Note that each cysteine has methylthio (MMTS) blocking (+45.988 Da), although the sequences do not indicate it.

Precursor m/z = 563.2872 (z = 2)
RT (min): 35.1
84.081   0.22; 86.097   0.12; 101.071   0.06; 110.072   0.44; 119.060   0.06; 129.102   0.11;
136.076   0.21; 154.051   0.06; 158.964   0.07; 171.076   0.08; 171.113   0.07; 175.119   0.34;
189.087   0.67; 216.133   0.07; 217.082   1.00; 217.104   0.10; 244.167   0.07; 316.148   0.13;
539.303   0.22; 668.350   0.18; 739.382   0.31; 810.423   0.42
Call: SEVAAENHLR (prob. 99%)
Mods: none
Chemical formula: C46H76N16O17
Calculated mass: 1124.5574 Da
Mass error: +2.1 ppm
Bond coverage: 6 of 9
From protein: Protein disulfide-isomerase A5 (PDIA5, Q14554)
Residues the ladder does not order: S1-E2, N7-L9
Fragment matches:
imm(L/I): 86.097
imm(H): 110.072
int(VA): 171.113
y1: 175.119
a2: 189.087
b2: 217.082
b3: 316.148
y4: 539.303
y5: 668.350
y6: 739.382
y7: 810.423

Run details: This sample is of Homo sapiens origin. The sample: strain: MV4-11; material: nuclear extract of leukemia cells; treatment: anti-BRD4 pull-down; extract: BRD4 immunopurification, on-bead digest. For digestion, trypsin was used. The mass spectrometer used was Q Exactive, with HCD as the fragmentation method.